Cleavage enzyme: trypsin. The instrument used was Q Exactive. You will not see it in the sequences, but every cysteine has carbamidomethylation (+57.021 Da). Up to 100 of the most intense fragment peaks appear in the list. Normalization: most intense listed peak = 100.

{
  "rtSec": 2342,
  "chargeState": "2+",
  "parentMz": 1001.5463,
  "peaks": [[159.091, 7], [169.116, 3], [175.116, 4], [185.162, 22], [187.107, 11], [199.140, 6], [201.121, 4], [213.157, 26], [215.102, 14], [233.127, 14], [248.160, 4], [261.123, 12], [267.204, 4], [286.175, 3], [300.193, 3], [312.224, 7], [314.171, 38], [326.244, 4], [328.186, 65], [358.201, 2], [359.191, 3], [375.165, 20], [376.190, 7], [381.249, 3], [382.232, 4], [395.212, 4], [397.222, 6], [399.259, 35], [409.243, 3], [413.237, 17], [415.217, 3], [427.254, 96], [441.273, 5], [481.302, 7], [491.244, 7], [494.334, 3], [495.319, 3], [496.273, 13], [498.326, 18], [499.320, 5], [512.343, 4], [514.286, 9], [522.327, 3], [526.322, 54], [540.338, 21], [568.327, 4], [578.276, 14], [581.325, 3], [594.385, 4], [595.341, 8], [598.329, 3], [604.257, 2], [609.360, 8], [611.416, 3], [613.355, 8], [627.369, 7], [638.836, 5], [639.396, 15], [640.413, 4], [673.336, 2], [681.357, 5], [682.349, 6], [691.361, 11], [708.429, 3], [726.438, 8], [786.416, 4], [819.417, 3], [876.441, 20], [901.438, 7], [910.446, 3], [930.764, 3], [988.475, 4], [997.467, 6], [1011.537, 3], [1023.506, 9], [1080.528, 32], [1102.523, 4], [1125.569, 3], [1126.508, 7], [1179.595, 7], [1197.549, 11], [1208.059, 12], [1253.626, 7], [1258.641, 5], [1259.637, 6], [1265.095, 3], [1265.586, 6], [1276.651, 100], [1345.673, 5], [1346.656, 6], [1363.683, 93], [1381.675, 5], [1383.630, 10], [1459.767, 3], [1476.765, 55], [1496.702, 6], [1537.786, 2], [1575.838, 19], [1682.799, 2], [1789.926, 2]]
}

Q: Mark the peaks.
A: y12 at 1276.65, b4 at 427.25, y13 at 1363.68, b3 at 328.19, y14 at 1476.77, b5 at 526.32, VDV internal at 314.17, a4 at 399.26, y10 at 1080.53, b2 at 213.16, a2 at 185.16, y8 at 876.44, y15 at 1575.84, a5 at 498.33, VDVV internal at 413.24, y5 at 578.28, VD internal at 215.10, VD-CO internal at 187.11, y6 at 691.36, y9 at 1023.51, b7 at 726.44, y4 at 491.24, y11 at 1179.60, y13++ at 682.35, y12-H2O isotope at 1259.64, y13-NH3 at 1346.66, y13-H2O at 1345.67, y12-H2O at 1258.64, y2 at 248.16, IS internal at 201.12, a3 at 300.19, b4-H2O at 409.24, b7-H2O at 708.43, y3-NH3 at 359.19, y7 at 819.42, y13-H2O++ at 673.34, y17 at 1789.93

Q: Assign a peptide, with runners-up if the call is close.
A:
- LVDVVISPVGFGQLSDQTK | very strong

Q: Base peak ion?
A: Ion y12 is the peak at m/z 1276.651: the last 12 residues (PVGFGQLSDQTK), charge 1+.